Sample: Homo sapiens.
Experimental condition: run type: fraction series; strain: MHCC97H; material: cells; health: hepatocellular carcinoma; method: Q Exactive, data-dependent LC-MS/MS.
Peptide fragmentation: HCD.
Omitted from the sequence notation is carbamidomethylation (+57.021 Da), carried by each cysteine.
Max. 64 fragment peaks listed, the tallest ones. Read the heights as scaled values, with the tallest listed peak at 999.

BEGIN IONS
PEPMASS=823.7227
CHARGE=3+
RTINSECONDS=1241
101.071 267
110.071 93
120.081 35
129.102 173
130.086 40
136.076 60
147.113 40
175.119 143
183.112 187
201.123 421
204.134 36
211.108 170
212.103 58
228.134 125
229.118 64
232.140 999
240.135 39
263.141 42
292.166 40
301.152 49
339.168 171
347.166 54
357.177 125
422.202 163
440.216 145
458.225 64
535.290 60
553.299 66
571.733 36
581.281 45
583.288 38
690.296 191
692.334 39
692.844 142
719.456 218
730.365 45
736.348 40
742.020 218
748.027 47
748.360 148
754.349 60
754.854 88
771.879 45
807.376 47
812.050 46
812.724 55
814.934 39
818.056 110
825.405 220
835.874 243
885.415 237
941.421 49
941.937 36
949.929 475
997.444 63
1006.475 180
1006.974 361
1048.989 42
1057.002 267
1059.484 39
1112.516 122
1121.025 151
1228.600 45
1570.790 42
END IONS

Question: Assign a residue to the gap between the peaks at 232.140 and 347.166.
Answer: The two peaks differ by 115.026; this matches asparagine (N) with deamidation, residue mass 115.027.

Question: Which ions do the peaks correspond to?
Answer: y_1 175.119, y_2 232.140, y_3 347.166, y_5 581.281, y_11++ 690.296, y_12++ 754.349, y_13++ 835.874, y_14++ 885.415, y_15++ 949.929, y_16++ 1006.475, y_17++ 1057.002, y_18++ 1121.025, b_2 229.118, b_3 357.177, b_4 458.225, y_7-NH3 807.376, y_15-NH3++ 941.421, y_18-NH3++ 1112.516, b_2-H2O 211.108, b_3-H2O 339.168, b_4-H2O 440.216, b_5-H2O 553.299, a_2 201.123, prec-NH3+++ 818.056, VQ internal 228.134, VY internal 263.141, YK internal 292.166, immonium Q 101.071, immonium H 110.071, immonium Y 136.076, y_12++ isotope 754.854, y_16++ isotope 1006.974

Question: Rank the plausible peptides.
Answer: EVQTIEVYKHEECSRPHN[Deamidated]GR
Probability correct: 99%
Runners-up: none in contention

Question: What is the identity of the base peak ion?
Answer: Peak at m/z 232.140, assigned y_2: the last 2 residues (GR), charge 1+.

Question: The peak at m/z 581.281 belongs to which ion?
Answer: m/z 581.281 is assigned as y_5, that is, the last 5 residues (PHNGR), charge 1+.